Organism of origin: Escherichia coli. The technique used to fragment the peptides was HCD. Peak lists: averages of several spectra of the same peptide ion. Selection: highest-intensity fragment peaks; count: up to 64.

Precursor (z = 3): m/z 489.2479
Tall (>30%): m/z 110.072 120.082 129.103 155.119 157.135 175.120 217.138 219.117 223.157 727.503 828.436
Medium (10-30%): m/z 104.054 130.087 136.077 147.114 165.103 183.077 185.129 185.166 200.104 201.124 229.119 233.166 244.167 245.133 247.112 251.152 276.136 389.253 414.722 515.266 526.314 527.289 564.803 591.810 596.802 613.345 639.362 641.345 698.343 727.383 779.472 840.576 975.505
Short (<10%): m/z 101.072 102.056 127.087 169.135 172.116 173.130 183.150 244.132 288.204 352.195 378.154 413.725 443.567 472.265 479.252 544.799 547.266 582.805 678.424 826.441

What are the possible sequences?
M(ox)VMLFTNSHTIR
How sure: fairly confident, 90%
Alternative assignments: MVM(ox)LFTNSHTIR - doubtful, 10%

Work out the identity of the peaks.
175.120 y1; 288.204 y2; 389.253 y3; 526.314 y4; 613.345 y5; 727.383 y6; 828.436 y7; 414.722 y7^2+; 975.505 y8; 544.799 y9^2+; 247.112 b2; 378.154 b3; 479.252 y8-18^2+; 219.117 a2; 352.195 HTI internal; 104.054 M immonium; 110.072 H immonium; 120.082 F immonium

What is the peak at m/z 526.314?
Ion y4 is the peak at m/z 526.314: the last 4 residues (HTIR), charge 1+.

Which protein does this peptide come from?
Lysine--tRNA ligase (lysS, P0A8N3), residues 482 to 493.